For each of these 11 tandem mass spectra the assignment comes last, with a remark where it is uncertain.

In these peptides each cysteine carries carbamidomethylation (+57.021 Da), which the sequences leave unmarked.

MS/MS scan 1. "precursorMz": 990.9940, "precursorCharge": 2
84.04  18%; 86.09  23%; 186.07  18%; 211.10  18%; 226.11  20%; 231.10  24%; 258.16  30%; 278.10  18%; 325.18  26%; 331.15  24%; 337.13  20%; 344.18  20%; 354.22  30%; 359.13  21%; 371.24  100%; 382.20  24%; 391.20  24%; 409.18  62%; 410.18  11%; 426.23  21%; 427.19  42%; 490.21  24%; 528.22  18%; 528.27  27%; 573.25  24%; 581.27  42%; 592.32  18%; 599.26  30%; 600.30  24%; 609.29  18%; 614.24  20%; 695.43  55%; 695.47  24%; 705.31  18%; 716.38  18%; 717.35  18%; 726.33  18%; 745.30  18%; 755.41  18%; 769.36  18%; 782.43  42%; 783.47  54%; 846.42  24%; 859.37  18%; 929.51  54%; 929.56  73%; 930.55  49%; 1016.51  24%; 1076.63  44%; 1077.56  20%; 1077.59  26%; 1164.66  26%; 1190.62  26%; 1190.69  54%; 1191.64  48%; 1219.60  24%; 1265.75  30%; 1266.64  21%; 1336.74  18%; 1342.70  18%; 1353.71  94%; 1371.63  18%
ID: no confident match
Observed mass: 1979.973 Da

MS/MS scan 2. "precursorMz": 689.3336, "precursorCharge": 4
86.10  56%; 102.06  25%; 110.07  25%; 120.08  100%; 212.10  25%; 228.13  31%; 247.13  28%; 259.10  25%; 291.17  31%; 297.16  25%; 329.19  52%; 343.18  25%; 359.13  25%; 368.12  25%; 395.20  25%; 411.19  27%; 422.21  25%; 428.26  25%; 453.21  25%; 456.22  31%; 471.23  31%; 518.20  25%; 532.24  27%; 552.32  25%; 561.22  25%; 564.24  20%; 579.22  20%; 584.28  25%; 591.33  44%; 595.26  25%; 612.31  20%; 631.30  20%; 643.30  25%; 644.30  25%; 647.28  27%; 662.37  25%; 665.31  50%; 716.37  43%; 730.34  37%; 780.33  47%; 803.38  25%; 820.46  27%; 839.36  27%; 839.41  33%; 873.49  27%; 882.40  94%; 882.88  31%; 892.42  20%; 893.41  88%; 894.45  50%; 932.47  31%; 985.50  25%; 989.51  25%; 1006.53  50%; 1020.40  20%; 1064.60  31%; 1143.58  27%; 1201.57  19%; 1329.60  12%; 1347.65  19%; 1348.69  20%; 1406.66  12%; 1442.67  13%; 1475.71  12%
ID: no reliable match
Observed mass: 2753.305 Da

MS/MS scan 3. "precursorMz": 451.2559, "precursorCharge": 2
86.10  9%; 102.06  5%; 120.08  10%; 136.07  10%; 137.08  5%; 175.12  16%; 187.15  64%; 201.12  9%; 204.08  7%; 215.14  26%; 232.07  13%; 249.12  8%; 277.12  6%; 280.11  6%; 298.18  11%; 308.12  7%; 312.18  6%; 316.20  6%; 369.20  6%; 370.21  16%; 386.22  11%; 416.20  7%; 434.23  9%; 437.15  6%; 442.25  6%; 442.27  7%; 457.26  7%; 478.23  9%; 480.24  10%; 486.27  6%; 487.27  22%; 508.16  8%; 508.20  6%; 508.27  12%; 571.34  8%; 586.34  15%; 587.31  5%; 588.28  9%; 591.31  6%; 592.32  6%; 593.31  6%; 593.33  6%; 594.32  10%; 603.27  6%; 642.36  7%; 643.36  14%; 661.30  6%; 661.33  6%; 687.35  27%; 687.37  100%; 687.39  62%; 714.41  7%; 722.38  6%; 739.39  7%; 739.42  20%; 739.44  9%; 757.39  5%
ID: TITVTPNR [medium]
Observed mass: 900.497 Da
Peak identities: imm(L/I) (86.10), y1 (175.12), a2 (187.15), b2 (215.14), b3-H2O (298.18), y3-NH3 (369.20), y3 (386.22), p-H2O²⁺ (442.25), y4 (487.27), y5 (586.34), y6 (687.37)

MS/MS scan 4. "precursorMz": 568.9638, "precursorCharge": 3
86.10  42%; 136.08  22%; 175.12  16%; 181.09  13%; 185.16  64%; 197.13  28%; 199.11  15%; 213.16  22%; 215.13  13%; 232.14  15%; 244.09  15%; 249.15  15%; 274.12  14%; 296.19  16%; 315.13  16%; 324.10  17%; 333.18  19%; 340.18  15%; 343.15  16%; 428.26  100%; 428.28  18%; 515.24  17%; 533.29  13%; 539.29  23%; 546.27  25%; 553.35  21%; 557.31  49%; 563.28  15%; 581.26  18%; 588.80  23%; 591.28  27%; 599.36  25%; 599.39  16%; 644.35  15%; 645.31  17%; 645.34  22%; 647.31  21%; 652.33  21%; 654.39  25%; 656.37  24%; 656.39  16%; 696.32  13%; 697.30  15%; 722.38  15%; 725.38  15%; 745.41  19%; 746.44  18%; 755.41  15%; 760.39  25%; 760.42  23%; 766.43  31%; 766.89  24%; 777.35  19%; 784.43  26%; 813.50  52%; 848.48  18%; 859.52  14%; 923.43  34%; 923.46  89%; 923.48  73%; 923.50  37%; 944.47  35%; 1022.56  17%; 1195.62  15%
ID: no reliable match
Observed mass: 1703.870 Da

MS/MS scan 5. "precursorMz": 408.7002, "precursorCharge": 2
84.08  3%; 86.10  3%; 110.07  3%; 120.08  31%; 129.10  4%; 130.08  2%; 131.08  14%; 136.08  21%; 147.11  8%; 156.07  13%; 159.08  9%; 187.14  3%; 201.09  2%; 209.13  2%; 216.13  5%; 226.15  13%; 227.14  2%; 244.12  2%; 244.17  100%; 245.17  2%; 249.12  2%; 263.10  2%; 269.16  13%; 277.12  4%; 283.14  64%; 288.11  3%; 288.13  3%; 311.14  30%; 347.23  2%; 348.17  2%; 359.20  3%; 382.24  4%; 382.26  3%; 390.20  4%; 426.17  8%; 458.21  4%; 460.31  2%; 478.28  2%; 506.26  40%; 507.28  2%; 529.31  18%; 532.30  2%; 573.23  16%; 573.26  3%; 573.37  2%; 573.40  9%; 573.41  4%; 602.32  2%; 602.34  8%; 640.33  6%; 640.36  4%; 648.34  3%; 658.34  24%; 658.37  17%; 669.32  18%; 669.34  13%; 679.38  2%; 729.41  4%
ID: not identified
Observed mass: 815.386 Da

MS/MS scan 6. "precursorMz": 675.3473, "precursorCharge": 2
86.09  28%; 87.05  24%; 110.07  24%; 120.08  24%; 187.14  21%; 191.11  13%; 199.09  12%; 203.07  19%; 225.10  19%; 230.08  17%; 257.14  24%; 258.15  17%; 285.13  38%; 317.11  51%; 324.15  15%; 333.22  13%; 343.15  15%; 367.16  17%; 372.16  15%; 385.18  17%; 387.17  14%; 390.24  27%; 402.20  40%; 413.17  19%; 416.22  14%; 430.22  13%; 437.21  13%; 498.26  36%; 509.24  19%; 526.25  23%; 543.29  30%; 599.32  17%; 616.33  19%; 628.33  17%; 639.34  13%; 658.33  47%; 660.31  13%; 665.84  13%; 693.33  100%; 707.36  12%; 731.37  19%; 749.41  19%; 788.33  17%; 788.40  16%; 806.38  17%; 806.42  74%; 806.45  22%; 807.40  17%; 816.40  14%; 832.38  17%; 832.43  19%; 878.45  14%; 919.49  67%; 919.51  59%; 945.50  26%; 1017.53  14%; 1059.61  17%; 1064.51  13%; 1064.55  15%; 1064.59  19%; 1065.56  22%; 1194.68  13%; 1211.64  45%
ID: not identified
Observed mass: 1348.680 Da

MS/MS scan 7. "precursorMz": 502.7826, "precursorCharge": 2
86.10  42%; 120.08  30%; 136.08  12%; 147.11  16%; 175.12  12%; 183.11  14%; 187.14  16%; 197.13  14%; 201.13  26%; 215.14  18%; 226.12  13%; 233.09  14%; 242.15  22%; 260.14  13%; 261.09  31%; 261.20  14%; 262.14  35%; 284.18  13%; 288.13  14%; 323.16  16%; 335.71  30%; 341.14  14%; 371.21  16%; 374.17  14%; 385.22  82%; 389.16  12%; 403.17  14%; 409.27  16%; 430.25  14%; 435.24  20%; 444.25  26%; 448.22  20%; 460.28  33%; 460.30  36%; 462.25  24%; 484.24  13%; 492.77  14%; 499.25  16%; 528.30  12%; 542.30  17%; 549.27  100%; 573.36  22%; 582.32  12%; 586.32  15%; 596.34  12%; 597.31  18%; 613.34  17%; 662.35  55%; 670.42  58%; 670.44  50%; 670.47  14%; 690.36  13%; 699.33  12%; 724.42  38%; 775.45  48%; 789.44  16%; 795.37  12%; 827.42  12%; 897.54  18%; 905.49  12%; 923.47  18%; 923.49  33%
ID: not identified
Observed mass: 1003.551 Da

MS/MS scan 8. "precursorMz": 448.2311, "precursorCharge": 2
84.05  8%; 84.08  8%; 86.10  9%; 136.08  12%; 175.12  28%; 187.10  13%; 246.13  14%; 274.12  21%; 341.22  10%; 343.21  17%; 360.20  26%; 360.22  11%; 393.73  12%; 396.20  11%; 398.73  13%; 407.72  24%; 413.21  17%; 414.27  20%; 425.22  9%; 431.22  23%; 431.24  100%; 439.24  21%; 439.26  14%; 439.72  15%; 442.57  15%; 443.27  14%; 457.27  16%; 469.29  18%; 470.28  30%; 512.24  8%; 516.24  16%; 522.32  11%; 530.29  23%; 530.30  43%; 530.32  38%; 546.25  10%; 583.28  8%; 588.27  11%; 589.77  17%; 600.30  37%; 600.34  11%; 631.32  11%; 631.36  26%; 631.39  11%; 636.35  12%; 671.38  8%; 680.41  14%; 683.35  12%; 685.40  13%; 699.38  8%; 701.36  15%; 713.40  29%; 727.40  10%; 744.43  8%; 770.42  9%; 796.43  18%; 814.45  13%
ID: not identified
Observed mass: 894.448 Da

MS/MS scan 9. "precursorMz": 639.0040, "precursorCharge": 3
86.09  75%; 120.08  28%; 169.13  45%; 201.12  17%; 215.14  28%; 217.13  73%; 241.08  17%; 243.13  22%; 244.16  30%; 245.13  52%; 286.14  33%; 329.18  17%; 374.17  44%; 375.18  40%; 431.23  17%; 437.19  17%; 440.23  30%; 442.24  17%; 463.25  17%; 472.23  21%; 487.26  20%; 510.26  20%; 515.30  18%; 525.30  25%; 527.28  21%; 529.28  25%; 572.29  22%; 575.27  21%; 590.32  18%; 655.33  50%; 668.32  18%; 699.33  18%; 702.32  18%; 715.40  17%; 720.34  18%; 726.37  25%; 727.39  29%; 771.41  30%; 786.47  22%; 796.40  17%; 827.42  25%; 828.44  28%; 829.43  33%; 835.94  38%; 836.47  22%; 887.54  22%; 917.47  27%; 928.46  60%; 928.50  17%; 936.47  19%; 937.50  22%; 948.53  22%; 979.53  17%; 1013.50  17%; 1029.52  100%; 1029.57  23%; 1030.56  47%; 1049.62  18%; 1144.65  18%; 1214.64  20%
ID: unassigned
Observed mass: 1913.990 Da

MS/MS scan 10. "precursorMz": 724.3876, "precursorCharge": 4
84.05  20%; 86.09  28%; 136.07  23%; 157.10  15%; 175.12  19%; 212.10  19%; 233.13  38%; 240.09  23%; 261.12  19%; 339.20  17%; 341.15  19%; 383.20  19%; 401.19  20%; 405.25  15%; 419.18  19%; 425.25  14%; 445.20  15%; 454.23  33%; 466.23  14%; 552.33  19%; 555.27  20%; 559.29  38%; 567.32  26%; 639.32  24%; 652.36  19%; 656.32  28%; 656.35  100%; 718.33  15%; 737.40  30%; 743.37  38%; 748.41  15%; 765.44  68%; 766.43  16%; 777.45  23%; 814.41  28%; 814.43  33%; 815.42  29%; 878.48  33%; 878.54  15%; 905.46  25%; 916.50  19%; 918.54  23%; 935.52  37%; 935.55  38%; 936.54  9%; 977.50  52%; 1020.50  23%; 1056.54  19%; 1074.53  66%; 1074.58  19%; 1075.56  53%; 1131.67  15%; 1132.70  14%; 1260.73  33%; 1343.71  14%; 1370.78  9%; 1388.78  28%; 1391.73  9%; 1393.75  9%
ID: TPLPNEILGPVEQYLGVPYASPPTGER [fairly high]
Theoretical neutral mass: 2893.4862 Da
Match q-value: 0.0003
Observed mass: 2893.521 Da
Order not shown by the fragments: T1-G9, P10-Y14, L15-V17, P18-Y19, P23-R27
Peak identities: y4-NH3 (445.20), y5 (559.29), y6 (656.32), y7 (743.37), y8 (814.41), b9 (935.52), y20-H2O²⁺ (1056.54), y10 (1074.53), y13 (1343.71)

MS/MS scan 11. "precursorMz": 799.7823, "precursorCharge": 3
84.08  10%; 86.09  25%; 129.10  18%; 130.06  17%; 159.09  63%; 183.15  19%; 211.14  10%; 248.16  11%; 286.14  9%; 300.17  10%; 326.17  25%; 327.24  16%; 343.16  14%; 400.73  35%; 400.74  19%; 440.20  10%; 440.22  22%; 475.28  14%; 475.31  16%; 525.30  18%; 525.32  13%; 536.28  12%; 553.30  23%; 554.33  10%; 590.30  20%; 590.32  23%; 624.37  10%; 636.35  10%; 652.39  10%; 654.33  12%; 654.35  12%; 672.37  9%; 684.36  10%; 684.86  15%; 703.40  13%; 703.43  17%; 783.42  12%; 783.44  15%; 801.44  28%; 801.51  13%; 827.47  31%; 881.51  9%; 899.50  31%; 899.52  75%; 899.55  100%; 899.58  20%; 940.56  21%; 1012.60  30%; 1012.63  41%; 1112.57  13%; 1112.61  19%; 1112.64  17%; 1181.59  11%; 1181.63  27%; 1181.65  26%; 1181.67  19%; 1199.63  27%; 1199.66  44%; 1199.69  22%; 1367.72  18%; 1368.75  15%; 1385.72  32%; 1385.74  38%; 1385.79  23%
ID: KVVSLNGELGDSWIVPLDNLTK [high]
Theoretical neutral mass: 2396.2951 Da
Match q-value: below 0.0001
Observed mass: 2396.325 Da
Order not shown by the fragments: K1-V3, S4-E8, G10-D11, N19-L20, T21-K22
Peak identities: b2-NH3 (211.14), y2 (248.16), int(LGD) (286.14), int(PLD) (326.17), b3 (327.24), y7²⁺ (400.73), y4 (475.28), int(PLDNL) (553.30), y5 (590.32), b6-NH3 (624.37), int(PLDNLT) (654.35), b13-H2O²⁺ (684.36), b13-H2O²⁺+i (684.86), y6 (703.40), y7-NH3 (783.42), b8 (827.47), y8-H2O (881.51), y8 (899.52), b9 (940.56), y9 (1012.60), b11 (1112.61), b12-H2O (1181.63), y10-NH3 (1181.65), b12 (1199.63), b13-H2O (1367.72), b13 (1385.72)

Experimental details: Sampled organism(s): Homo sapiens. Digestion was done with trypsin. Recorded on TripleTOF 5600.